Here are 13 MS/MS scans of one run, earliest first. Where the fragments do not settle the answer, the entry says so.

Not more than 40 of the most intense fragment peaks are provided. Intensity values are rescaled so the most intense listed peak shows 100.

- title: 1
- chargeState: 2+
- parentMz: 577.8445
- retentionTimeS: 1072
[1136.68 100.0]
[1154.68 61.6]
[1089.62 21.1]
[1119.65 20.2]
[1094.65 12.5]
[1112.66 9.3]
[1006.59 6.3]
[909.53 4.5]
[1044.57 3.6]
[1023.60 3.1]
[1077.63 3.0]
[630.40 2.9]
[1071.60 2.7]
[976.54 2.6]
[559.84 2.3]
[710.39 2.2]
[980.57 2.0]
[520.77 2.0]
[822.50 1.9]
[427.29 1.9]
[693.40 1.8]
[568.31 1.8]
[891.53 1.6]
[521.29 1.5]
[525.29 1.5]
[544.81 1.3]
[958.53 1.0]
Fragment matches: 1154.68 (prec); 1023.60 (b8); 630.40 (y5); 980.57 (y8-H2O); 525.29 (b4)
Proposed peptide: RPRDRSRVI
Certainty: strong
Intensity explained: 26%; Bonds covered: 2 of 8

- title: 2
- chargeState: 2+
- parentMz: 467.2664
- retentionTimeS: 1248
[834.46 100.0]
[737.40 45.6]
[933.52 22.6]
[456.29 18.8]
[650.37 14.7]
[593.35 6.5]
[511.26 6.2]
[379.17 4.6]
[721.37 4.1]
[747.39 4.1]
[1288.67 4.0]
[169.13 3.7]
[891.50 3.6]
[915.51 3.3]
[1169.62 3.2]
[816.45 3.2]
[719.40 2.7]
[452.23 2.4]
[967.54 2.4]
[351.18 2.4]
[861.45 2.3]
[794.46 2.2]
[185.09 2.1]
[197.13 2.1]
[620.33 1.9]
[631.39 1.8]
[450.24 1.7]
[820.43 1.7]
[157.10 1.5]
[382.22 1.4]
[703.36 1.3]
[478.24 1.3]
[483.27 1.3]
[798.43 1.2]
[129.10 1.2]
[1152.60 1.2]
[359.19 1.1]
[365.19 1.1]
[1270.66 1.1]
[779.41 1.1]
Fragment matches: 834.46 (y8); 737.40 (y7); 933.52 (prec); 456.29 (y4); 650.37 (y6); 593.35 (y5); 379.17 (internal PSGH); 169.13 (a2); 816.45 (y8-H2O); 185.09 (internal PS); 197.13 (b2); 450.24 (a5); 157.10 (internal PS-CO); 478.24 (b5)
Proposed peptide: VPSGHPRAL
Certainty: very strong
Intensity explained: 79%; Bonds covered: 5 of 8
Apparently also in the isolation window: RPAGEPYNRKTL, charge 3, m/z 467.92; its peaks: 382.22 (b4); 511.26 (b5); 631.39 (y5); 794.46 (y6); 891.50 (y7); 1169.62 (b10); 1270.66 (b11)

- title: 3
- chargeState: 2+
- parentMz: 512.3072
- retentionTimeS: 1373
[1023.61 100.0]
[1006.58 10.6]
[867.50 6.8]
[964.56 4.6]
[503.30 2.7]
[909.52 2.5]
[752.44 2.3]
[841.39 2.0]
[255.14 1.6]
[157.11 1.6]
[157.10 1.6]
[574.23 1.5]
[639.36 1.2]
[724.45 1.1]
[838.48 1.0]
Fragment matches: 1023.61 (prec); 867.50 (y8); 503.30 (prec-H2O 2+); 752.44 (b7); 255.14 (y2-NH3); 157.11 (y1-H2O); 639.36 (b6); 724.45 (a7)
Proposed peptide: RPVASQLPR
Certainty: weak
Not ruled out: RPLGSIQRP - very weak; RPRRWPR - very weak

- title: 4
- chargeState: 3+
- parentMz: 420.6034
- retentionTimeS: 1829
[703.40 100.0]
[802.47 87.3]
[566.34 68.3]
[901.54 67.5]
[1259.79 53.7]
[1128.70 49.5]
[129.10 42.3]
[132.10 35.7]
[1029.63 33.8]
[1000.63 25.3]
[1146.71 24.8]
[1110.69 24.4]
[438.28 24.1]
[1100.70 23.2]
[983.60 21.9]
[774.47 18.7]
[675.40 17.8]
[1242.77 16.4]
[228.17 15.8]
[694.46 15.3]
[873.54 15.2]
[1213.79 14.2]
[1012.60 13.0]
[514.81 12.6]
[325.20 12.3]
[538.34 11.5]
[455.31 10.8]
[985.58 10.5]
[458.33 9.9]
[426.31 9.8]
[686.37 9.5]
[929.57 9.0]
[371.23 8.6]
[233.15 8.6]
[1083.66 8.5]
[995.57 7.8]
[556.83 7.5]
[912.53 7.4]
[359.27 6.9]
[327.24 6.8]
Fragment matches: 703.40 (b6); 802.47 (b7); 566.34 (b5); 901.54 (b8); 1259.79 (prec); 1128.70 (b10); 132.10 (y1); 1029.63 (b9); 1110.69 (b10-H2O); 438.28 (b4); 1100.70 (a10); 774.47 (a7); 228.17 (internal VK); 694.46 (y6); 873.54 (a8); 1012.60 (b9-NH3); 325.20 (b3); 538.34 (a5); 458.33 (y4); 426.31 (internal VVKV); 686.37 (b6-NH3); 359.27 (y3); 327.24 (internal VVK)
Proposed peptide: RPALQHVVKVL
Certainty: very strong
Intensity explained: 74%; Bonds covered: 8 of 10

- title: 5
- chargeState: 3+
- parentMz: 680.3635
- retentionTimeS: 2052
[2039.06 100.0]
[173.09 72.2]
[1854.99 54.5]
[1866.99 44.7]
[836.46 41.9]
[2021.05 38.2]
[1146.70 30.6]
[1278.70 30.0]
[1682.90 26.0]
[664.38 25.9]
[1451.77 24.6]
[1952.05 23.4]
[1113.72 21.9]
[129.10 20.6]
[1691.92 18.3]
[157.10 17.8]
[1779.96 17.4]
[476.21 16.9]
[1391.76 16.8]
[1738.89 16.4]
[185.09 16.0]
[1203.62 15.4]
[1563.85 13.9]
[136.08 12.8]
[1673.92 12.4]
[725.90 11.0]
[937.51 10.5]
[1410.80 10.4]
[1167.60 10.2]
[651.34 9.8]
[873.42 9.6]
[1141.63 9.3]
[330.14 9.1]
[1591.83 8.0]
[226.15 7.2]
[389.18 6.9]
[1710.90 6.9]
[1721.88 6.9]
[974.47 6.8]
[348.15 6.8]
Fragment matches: 2039.06 (prec); 173.09 (y2); 1854.99 (y15); 1866.99 (b15); 836.46 (y7); 664.38 (internal PKYFK); 1952.05 (y16); 1691.92 (y14); 157.10 (a2); 476.21 (b4); 1738.89 (b14); 185.09 (b2); 1203.62 (b10); 136.08 (immonium Y); 1673.92 (y14-H2O); 725.90 (y12 2+); 937.51 (y8); 873.42 (b7); 330.14 (b3-H2O); 1591.83 (b13); 226.15 (internal PK); 389.18 (internal PYQ); 1710.90 (a14); 1721.88 (b14-NH3); 974.47 (b8); 348.15 (b3)
Proposed peptide: SPYQIHFTKTPKYFKPG
Certainty: very strong
Intensity explained: 67%; Bonds covered: 12 of 16

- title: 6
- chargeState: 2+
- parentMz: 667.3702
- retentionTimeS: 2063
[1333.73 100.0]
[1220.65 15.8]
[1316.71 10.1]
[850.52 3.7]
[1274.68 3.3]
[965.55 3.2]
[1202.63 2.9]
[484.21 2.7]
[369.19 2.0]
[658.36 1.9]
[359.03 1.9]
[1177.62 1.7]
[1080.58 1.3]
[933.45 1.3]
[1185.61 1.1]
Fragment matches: 1333.73 (prec); 850.52 (y7); 965.55 (y8); 1202.63 (b10); 484.21 (b4); 369.19 (b3); 658.36 (prec-H2O 2+); 1177.62 (y10); 1080.58 (y9); 933.45 (b8); 1185.61 (b10-NH3)
Proposed peptide: RPDDVHVNIRL
Certainty: strong
Intensity explained: 80%; Bonds covered: 6 of 10

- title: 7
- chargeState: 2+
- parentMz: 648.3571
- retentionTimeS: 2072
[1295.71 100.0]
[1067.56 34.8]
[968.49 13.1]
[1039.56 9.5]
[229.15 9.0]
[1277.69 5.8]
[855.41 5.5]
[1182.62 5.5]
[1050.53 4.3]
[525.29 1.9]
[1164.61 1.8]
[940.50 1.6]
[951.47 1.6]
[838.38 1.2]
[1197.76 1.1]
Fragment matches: 1295.71 (prec); 1067.56 (b9); 968.49 (b8); 1039.56 (a9); 229.15 (y2); 855.41 (b7); 1050.53 (b9-NH3); 525.29 (b4); 1164.61 (b10); 940.50 (a8); 951.47 (b8-NH3); 838.38 (b7-NH3)
Proposed peptide: RPRDSNELVPL
Certainty: very strong
Intensity explained: 94%; Bonds covered: 5 of 10

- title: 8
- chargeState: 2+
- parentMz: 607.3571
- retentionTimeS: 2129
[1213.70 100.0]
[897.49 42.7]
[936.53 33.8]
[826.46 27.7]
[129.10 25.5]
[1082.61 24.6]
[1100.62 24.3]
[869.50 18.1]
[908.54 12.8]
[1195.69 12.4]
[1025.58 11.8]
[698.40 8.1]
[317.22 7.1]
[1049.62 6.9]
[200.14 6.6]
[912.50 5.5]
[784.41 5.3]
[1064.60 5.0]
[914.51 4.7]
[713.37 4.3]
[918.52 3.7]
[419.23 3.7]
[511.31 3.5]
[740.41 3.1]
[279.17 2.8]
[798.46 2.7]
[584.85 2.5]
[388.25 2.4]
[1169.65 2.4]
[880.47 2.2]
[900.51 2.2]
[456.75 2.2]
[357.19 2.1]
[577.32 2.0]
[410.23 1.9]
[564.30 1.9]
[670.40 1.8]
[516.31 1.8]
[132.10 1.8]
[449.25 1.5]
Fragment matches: 1213.70 (prec); 897.49 (b8); 826.46 (b7); 1082.61 (b10); 1100.62 (y10); 869.50 (a8); 1025.58 (b9); 698.40 (b6); 317.22 (y3); 1064.60 (b10-H2O); 713.37 (internal PRSPFQ); 798.46 (a7); 388.25 (y4); 880.47 (b8-NH3); 670.40 (a6); 516.31 (y5); 132.10 (y1); 449.25 (b8 2+)
Proposed peptide: IPRSPFQAKGL
Certainty: very strong
Intensity explained: 66%; Bonds covered: 6 of 10

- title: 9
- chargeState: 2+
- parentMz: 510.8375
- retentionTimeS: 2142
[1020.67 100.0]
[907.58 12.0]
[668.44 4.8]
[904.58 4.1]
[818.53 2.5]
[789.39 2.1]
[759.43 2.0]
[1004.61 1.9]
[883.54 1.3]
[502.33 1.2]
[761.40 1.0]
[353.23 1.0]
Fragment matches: 1020.67 (prec); 668.44 (y6); 904.58 (y8-NH3); 818.53 (b7); 502.33 (prec-NH3 2+); 353.23 (b3)
Proposed peptide: VPRPVLRAL
Certainty: strong
Intensity explained: 85%; Bonds covered: 2 of 8

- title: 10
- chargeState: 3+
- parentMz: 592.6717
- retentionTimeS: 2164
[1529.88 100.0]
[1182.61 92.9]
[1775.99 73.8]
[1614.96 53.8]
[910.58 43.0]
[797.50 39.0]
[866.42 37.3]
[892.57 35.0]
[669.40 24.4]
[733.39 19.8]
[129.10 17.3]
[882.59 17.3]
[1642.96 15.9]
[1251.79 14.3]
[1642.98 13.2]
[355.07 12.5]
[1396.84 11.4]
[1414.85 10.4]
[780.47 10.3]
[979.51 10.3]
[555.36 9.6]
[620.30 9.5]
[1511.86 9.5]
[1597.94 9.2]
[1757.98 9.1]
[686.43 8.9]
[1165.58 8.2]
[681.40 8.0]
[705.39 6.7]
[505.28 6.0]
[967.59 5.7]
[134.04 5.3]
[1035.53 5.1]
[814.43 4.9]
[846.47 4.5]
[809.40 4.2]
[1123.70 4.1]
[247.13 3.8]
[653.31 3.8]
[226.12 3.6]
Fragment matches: 1529.88 (b14); 1775.99 (prec); 1614.96 (a15); 910.58 (b8); 797.50 (b7); 866.42 (y8); 892.57 (b8-H2O); 669.40 (b6); 882.59 (a8); 1642.96 (b15); 1251.79 (b12); 1396.84 (b13-H2O); 1414.85 (b13); 780.47 (b7-NH3); 979.51 (y9); 555.36 (b5); 1511.86 (b14-H2O); 134.04 (y1); 809.40 (y7); 1123.70 (b11); 247.13 (y2)
Proposed peptide: VSRVLNKLGGVKYDID
Certainty: very strong
Intensity explained: 68%; Bonds covered: 10 of 15

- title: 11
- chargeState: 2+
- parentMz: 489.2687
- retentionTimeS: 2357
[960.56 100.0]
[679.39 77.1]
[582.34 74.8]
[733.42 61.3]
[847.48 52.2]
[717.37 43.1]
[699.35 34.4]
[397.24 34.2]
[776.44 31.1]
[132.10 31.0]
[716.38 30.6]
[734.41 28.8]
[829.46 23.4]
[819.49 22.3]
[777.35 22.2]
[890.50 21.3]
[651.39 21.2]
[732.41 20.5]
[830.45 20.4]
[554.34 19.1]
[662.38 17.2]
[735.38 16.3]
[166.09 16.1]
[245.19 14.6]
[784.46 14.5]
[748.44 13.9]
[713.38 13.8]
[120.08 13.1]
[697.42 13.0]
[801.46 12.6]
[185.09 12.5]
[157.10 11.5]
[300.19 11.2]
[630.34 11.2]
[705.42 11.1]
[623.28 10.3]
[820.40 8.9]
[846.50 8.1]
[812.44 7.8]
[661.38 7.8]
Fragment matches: 890.50 (y8); 166.09 (y1); 713.38 (b7); 185.09 (b2); 157.10 (a2); 812.44 (b8)
Proposed peptide: SPEGKTLVF
Certainty: moderate

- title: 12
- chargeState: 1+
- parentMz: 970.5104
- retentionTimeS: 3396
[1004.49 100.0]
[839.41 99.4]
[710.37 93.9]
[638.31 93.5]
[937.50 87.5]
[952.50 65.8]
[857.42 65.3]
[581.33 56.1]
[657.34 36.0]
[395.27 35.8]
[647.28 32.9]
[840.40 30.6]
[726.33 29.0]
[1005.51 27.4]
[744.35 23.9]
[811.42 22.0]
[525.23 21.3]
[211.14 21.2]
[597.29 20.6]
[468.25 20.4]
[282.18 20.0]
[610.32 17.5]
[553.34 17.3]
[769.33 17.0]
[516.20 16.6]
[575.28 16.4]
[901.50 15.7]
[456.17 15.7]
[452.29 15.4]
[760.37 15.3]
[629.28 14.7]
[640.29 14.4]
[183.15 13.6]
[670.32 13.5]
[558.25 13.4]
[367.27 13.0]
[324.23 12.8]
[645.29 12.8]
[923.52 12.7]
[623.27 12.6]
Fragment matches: 839.41 (b8); 710.37 (b7); 952.50 (prec-H2O); 857.42 (y8); 581.33 (b6); 395.27 (b4); 647.28 (y6); 811.42 (a8); 211.14 (b2); 597.29 (internal PLAGEE); 468.25 (internal PLAGE); 282.18 (internal PLA); 553.34 (a6); 452.29 (b5); 760.37 (y7); 629.28 (y6-H2O); 183.15 (a2); 367.27 (a4); 324.23 (b3)
Proposed peptide: LPLAGEEEL
Certainty: very strong
Intensity explained: 51%; Bonds covered: 8 of 8

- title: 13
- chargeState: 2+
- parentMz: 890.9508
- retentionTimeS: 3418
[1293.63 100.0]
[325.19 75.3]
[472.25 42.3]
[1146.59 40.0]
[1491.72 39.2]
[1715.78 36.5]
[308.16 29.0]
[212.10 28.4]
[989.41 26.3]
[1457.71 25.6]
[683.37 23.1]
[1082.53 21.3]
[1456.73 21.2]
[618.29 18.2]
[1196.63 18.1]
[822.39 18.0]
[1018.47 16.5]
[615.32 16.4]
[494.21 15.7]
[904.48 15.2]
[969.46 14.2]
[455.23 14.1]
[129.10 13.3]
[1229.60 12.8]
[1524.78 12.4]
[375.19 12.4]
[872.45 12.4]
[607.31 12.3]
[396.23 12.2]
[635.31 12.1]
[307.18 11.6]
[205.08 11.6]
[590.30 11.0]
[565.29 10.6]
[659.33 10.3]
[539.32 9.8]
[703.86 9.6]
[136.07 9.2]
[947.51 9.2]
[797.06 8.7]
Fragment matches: 1293.63 (b11); 325.19 (b3); 472.25 (b4); 1146.59 (b10); 308.16 (b3-NH3); 212.10 (b2); 1456.73 (y13); 618.29 (b5-NH3); 455.23 (b4-NH3); 375.19 (y4); 635.31 (b5); 307.18 (b3-H2O); 205.08 (y2); 565.29 (b10-NH3 2+); 703.86 (b12 2+); 136.07 (immonium Y)
Proposed peptide: NPIFYKPNTAM[+15.9949]LLGDA
Certainty: very strong
Intensity explained: 52%; Bonds covered: 8 of 15

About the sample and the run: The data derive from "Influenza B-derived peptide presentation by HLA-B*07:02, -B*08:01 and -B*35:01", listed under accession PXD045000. This sample is of Homo sapiens origin. No protease digestion was performed before the peptides were measured. Spectra from Q Exactive.